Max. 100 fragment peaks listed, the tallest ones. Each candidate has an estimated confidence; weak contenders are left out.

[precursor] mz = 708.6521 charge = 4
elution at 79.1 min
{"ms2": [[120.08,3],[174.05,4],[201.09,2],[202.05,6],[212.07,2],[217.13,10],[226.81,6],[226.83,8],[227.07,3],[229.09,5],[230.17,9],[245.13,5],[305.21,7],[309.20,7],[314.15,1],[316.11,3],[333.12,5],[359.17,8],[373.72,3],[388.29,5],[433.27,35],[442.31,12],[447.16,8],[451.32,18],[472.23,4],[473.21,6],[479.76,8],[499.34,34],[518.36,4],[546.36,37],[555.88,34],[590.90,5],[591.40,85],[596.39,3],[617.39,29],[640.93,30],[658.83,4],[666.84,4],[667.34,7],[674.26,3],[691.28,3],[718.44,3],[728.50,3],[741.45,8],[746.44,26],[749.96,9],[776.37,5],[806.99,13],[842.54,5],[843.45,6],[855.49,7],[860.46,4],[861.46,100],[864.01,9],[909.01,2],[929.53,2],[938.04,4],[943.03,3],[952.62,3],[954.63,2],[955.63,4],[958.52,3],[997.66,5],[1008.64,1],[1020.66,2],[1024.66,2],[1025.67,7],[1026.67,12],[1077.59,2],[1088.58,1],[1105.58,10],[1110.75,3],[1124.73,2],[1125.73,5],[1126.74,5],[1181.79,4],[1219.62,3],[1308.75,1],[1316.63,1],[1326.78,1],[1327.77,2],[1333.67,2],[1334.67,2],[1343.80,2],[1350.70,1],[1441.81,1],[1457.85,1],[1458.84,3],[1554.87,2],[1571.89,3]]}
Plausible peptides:
1. (tmtpro)-QLAEDPFNNW(diox)VALNK(tmtpro)K(tmtpro), probability 90%
Monoisotopic mass: 2830.5799 Da
Explained intensity: 77%
Cleavages seen: 15 of 15
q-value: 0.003
Observed mass: 2830.579 Da
Peaks accounted for:
immonium F: 120.08
internal-AE: 201.09
internal-PF-CO: 217.13
internal-NN: 229.09
internal-PF: 245.13
tag ion: 305.21
internal-AED: 316.11
internal-NW(diox): 333.12
internal-PFN: 359.17
b(1): 433.27
y(2)^2: 442.31
internal-NNW(diox): 447.16
y(1): 451.32
internal-PFNN: 473.21
y(3)^2: 499.34
a(2): 518.36
b(2): 546.36
y(4)^2: 555.88
y(5)^2: 591.40
b(3): 617.39
y(6)^2: 640.93
internal-PFNNW(diox): 691.28
a(4): 718.44
y(7)-NH3^2: 741.45
b(4): 746.44
y(7)^2: 749.96
y(8)^2: 806.99
b(5)-H2O: 843.45
y(9)-NH3^2: 855.49
b(5): 861.46
y(9)^2: 864.01
b(6): 958.52
y(3): 997.66
a(7): 1077.59
b(7): 1105.58
y(4): 1110.75
y(5): 1181.79
b(8): 1219.62
b(9)-NH3: 1316.63
b(9): 1333.67
b(9) isotope: 1334.67

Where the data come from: Proteins were cut into peptides with trypsin. The mass spectrometer used for acquisition was Orbitrap Fusion Lumos.